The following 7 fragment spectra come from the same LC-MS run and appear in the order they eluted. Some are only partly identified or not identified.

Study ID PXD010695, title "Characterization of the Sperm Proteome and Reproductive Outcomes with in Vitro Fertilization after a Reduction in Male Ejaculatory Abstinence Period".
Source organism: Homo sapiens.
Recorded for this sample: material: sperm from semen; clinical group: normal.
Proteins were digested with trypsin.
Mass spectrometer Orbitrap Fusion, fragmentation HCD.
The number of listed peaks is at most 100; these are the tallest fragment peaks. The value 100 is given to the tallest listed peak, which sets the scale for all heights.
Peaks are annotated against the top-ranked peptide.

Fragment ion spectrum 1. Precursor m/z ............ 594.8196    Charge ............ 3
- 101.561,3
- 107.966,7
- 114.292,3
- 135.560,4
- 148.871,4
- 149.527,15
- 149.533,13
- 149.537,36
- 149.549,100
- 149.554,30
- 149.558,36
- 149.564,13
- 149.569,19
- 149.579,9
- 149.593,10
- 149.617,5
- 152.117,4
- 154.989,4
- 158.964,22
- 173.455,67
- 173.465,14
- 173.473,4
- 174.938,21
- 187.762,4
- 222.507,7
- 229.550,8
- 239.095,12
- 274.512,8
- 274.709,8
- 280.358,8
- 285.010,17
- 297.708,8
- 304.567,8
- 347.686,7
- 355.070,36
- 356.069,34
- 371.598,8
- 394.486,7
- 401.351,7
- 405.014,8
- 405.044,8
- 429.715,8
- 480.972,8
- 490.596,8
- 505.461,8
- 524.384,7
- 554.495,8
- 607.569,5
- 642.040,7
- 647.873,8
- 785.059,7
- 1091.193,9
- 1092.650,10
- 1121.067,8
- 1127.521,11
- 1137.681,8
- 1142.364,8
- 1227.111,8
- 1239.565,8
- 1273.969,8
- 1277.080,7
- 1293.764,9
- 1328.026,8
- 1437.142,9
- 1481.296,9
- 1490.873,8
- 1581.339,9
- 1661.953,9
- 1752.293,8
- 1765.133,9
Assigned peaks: no assignments
ID: not identified

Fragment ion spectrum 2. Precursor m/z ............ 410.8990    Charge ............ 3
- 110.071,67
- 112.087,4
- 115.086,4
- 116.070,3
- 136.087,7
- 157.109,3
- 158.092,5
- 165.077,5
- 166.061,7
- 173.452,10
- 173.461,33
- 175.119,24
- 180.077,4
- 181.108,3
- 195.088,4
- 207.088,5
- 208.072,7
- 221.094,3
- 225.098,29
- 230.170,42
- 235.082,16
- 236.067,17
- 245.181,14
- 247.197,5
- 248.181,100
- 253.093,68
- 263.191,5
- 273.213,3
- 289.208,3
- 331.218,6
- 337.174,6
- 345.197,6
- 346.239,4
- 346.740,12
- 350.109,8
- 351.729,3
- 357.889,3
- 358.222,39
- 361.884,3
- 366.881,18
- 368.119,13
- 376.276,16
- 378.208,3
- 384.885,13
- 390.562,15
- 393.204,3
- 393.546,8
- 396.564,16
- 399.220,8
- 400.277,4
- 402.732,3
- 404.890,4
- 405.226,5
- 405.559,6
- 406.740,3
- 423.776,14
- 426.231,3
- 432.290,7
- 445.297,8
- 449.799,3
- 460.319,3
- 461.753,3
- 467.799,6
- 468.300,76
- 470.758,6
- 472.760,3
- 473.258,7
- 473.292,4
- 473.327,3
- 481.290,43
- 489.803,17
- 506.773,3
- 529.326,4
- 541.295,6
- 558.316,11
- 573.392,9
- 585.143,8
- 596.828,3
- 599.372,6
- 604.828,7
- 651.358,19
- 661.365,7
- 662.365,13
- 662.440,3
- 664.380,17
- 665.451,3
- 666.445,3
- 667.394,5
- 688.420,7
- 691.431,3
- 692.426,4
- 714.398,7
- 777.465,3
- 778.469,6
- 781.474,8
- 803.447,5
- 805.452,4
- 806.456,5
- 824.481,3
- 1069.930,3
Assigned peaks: no assignments
ID: unassigned

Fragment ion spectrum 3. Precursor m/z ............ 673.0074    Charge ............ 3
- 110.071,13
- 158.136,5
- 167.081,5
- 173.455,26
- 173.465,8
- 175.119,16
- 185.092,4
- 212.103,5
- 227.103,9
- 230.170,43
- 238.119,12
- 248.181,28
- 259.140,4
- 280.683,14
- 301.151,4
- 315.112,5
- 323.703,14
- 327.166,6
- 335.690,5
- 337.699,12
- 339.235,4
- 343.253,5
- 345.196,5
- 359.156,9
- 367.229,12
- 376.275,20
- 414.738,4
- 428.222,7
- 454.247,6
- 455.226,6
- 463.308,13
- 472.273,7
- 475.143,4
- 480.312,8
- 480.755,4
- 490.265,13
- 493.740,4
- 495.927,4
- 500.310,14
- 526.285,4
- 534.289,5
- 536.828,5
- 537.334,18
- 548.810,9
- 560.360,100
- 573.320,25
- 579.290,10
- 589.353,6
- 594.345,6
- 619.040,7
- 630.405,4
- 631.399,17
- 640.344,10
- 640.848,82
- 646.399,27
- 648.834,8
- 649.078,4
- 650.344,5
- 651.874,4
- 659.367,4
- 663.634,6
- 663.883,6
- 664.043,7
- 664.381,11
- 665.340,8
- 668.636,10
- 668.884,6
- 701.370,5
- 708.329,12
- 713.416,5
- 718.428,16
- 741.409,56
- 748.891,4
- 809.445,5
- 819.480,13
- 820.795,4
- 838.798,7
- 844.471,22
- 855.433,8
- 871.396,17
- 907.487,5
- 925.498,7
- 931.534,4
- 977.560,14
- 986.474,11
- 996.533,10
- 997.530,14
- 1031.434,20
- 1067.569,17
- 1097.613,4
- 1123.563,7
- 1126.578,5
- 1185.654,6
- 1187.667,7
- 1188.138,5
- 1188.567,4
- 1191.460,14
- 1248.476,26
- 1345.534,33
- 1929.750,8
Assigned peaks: no assignments
ID: no reliable match

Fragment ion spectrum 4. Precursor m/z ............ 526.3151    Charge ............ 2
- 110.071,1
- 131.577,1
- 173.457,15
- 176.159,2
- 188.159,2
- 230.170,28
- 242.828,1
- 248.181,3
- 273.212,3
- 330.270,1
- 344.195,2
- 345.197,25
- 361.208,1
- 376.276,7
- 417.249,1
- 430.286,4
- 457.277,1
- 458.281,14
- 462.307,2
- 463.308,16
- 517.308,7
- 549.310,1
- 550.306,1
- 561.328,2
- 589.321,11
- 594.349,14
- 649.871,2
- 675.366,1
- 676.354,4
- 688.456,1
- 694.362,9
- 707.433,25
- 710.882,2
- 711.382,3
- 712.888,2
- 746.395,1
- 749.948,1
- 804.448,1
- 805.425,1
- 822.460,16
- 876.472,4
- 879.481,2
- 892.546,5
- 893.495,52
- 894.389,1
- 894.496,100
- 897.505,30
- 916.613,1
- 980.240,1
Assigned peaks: no assignments
ID: not identified

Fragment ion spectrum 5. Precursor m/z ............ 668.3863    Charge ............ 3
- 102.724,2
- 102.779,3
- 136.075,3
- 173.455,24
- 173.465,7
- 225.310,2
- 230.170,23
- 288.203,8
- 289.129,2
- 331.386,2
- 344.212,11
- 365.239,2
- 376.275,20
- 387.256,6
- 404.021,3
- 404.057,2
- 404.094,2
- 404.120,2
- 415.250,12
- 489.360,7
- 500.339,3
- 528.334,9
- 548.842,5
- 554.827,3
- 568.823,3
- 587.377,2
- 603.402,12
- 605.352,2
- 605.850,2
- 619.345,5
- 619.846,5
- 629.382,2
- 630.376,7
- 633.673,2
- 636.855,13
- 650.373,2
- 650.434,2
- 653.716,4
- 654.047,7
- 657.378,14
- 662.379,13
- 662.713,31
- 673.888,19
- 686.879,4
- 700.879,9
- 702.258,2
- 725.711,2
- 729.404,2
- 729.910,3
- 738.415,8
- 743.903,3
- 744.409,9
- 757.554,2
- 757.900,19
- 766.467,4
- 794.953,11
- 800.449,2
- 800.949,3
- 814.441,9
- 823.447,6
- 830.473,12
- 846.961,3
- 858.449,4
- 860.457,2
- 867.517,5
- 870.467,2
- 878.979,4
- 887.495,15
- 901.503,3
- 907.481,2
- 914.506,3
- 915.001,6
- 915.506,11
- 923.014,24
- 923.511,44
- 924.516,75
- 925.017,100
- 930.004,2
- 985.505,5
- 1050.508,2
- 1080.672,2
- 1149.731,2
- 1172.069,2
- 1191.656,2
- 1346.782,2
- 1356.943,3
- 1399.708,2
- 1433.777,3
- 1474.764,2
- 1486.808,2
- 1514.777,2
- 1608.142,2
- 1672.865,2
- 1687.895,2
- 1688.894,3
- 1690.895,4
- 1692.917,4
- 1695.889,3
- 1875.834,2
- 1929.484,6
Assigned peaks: no assignments
ID: none found

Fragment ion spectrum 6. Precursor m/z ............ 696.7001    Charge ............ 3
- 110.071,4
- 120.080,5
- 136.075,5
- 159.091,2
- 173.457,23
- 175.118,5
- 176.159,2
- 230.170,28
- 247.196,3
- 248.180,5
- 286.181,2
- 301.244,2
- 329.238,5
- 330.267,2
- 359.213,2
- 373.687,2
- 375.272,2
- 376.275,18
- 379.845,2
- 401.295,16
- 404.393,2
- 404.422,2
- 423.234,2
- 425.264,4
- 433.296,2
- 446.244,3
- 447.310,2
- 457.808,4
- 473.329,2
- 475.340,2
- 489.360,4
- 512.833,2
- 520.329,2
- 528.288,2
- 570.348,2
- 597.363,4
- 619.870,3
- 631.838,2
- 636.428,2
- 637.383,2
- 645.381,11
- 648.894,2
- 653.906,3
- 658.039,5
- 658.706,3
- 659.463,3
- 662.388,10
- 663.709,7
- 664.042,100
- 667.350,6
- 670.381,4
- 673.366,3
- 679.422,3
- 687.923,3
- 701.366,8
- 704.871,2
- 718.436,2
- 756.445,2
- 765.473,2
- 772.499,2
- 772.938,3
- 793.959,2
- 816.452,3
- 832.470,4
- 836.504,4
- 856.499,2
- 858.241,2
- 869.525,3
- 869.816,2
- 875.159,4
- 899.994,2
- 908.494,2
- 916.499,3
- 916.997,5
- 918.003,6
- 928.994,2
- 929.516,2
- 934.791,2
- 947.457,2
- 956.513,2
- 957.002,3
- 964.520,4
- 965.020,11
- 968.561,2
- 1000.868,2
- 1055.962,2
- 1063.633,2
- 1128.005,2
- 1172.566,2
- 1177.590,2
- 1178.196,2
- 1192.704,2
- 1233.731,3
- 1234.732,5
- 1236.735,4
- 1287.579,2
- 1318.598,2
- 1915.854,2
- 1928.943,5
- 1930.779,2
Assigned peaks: no assignments
ID: unassigned

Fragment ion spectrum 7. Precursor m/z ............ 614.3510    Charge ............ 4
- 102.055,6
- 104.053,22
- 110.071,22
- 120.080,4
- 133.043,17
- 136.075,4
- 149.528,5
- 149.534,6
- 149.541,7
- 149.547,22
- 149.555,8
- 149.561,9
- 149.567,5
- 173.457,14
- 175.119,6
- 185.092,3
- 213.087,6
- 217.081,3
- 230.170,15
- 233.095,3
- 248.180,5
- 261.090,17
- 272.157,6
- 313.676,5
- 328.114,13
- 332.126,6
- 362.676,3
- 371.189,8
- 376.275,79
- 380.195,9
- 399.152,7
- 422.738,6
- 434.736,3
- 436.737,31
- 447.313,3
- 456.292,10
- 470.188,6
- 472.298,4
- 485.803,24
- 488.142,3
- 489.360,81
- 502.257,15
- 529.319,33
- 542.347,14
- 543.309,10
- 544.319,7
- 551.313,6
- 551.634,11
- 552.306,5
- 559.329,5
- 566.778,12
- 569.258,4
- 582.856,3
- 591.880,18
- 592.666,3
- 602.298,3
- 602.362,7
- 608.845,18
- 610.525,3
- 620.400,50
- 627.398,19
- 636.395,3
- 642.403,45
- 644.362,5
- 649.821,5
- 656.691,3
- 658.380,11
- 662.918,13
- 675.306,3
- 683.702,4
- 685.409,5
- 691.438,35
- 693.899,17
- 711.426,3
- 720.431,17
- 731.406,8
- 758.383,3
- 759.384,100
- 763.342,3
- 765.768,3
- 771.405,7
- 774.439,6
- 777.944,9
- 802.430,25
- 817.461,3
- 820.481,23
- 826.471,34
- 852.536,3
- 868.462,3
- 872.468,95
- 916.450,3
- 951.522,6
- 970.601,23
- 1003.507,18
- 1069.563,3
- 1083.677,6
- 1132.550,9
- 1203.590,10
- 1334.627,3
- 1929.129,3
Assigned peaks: no assignments
ID: unidentified